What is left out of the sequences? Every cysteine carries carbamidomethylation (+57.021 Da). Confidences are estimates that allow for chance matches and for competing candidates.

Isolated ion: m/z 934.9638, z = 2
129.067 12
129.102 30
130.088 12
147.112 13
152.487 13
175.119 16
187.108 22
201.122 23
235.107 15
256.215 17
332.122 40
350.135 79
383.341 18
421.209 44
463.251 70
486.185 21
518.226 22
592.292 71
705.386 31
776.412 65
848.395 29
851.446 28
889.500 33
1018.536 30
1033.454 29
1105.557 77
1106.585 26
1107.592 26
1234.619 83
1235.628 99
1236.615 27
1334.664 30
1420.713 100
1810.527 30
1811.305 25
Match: FSDVSVESELALESQTK
Probability correct: 99%
Modifications: none
Elemental formula: C80H129N19O32
Calculated mass: 1867.9051 Da
Protein's organism: Homo sapiens
Neutral mass: 1867.913 Da
Order not shown by the fragments: F1-S2, S5-V6, S14-T16
Labelled peaks: 147.112 -> y1, 463.251 -> y4, 592.292 -> y5, 705.386 -> y6, 776.412 -> y7, 889.500 -> y8, 1018.536 -> y9, 1105.557 -> y10, 1234.619 -> y11, 1420.713 -> y13, 235.107 -> b2, 350.135 -> b3, 129.102 -> y1-18, 130.088 -> y1-17, 332.122 -> b3-18, 518.226 -> b5-18, 187.108 -> internal-VS, 1235.628 -> y11 M+1

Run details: Species sampled: Homo sapiens. Sample details: strain: LoVo. Peptide fragmentation: HCD.